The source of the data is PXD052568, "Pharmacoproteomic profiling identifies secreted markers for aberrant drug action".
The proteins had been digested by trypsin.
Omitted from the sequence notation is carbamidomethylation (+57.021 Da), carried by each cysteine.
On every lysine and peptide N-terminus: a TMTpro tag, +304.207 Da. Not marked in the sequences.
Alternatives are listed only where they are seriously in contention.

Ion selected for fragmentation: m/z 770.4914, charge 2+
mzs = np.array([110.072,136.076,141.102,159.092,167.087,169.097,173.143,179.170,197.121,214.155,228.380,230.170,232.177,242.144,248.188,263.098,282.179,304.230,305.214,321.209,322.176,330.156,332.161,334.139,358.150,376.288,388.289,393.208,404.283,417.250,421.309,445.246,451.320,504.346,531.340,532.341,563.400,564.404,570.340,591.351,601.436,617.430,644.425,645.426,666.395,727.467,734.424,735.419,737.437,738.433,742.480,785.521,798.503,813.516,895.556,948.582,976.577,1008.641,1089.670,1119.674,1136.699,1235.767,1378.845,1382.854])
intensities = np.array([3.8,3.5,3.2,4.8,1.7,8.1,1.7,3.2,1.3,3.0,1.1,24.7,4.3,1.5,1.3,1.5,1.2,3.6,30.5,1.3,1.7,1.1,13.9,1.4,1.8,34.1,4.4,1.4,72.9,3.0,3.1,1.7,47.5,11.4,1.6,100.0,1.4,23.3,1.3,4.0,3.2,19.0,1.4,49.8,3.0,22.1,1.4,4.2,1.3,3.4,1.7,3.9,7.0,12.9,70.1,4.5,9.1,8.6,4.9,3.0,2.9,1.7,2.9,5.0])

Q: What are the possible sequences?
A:
  VQLPAYLK - near certain, 99%

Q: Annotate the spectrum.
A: 451.320 (y1), 564.404 (y2), 727.467 (y3), 798.503 (y4), 895.556 (y5), 1008.641 (y6), 1136.699 (y7), 404.283 (b1), 532.341 (b2), 645.426 (b3), 742.480 (b4), 813.516 (b5), 976.577 (b6), 1089.670 (b7), 1119.674 (y7-17), 376.288 (a1), 504.346 (a2), 617.430 (a3), 785.521 (a5), 948.582 (a6), 141.102 (internal PA-28), 169.097 (internal PA), 282.179 (internal LPA), 332.161 (internal PAY), 445.246 (internal LPAY), 136.076 (imm(Y)), 305.214 (intact tag)

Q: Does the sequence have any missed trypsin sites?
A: No missed sites.